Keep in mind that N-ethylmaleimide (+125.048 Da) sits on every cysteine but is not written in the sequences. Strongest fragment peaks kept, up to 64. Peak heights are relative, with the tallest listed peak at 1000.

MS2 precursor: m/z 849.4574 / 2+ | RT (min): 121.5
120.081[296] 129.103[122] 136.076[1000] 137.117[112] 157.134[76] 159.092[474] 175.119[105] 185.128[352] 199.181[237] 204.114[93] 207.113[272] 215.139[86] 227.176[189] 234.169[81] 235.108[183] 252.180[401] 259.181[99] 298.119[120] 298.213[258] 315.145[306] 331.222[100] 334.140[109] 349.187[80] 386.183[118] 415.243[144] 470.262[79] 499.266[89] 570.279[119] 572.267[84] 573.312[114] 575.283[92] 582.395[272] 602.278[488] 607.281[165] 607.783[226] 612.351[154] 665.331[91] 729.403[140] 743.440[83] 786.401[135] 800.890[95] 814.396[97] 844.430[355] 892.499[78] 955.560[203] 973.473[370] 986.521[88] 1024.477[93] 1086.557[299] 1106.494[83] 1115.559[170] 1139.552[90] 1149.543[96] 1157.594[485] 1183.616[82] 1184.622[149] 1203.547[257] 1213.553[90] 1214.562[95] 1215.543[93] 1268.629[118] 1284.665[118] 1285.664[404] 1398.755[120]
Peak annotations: 572.27 is y5, 786.40 is y7, 986.52 is y9, 1115.56 is y10, 1285.66 is y12, 185.13 is b2, 298.21 is b3, 1268.63 is y12-NH3, 157.13 is a2
Potential peptides:
  IALDAVETVTLSENGR(+10): 65%

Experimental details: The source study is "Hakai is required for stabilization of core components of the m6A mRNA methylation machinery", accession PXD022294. The sample derives from Drosophila melanogaster. Protease for the digest: trypsin. Instrument: Q Exactive Plus; fragmentation: HCD.